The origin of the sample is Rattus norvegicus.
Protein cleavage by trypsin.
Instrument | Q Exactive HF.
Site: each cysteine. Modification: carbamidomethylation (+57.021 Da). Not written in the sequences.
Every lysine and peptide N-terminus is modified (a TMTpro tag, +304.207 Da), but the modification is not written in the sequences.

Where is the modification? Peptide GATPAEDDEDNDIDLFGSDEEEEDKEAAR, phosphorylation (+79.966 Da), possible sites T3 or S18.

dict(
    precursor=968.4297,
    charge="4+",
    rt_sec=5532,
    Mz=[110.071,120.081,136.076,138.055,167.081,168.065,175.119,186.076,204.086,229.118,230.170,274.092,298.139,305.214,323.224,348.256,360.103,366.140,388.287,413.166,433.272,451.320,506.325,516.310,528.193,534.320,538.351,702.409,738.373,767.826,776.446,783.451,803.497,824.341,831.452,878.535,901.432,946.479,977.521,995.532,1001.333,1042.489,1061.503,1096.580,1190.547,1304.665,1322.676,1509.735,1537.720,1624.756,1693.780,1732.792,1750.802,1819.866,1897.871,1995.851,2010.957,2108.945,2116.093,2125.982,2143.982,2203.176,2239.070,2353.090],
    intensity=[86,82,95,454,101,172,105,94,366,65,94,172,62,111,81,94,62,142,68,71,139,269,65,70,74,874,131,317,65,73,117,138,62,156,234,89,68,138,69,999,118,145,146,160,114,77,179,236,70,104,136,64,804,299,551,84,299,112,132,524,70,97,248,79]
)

S18, not T3, is consistent with b3 at 534.320, b5 at 702.409 and b6 at 831.452. S18 bears the modification, and the peptide is GATPAEDDEDNDIDLFGS(+79.97)DEEEEDKEAAR.

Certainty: 0.99
Assigned peaks: 120.081: Imm-F, 175.119: y1, 229.118: int(DI), 298.139: int(PAE), 305.214: cleaved tag, 360.103: int(EDD), 413.166: int(PAED), 433.272: b2, 506.325: a3, 516.310: b3-H2O, 528.193: int(PAEDD), 534.320: b3, 702.409: b5, 831.452: b6, 878.535: y5, 946.479: b7, 1061.503: b8, 1190.547: b9, 1509.735: y10, 1624.756: y11, 1693.780: y12-H3PO4, 1750.802: y13-H3PO4, 1897.871: y14-H3PO4, 1995.851: y14, 2010.957: y15-H3PO4, 2108.945: y15, 2125.982: y16-H3PO4, 2239.070: y17-H3PO4